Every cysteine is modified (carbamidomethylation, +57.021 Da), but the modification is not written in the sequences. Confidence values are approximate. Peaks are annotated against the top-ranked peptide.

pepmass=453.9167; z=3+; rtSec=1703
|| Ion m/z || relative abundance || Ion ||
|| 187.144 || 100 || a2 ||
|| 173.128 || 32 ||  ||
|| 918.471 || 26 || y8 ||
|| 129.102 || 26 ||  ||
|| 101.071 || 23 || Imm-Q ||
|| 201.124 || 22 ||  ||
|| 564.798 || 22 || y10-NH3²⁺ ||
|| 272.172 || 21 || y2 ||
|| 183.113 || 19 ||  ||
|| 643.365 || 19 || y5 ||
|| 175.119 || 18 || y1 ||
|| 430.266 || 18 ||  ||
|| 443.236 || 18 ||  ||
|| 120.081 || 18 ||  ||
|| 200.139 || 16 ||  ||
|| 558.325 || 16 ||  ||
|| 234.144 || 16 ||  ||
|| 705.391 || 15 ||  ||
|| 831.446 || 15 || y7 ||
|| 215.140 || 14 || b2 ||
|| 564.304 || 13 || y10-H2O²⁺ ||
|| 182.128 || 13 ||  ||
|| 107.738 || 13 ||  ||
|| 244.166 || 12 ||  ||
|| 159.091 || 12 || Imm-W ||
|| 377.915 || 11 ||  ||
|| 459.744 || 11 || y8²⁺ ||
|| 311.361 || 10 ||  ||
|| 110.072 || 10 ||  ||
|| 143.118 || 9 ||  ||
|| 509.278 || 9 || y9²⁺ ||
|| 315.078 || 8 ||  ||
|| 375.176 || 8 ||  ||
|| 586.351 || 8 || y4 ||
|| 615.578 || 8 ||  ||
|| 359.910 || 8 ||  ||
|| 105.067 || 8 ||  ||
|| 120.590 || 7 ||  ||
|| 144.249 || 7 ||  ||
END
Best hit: TLQVSSTGWKPR
Confidence: 0.99
PTMs: none; Explained intensity: 47%; Source protein: MIF4G domain-containing protein (ASPBRDRAFT_195873, A0A1L9UJ41); Location: 1074-1085; Observed mass: 1358.728 Da; Order not fixed by the main ion series: T1-L2, S6-T7, W9-K10

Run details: The sample comes from Aspergillus brasiliensis CBS 101740. Proteins briefly migrated in SDS-PAGE, excised as a single band, cysteines alkylated, trypsin digested; label-free LC-MS/MS on a Q Exactive HF. Conditions of this sample: strain: CBS 101740; material: conidia; treatment: untreated control; dose: 0 J/cm2. Proteins were subjected to digestion with trypsin. Spectra were acquired on Q Exactive HF.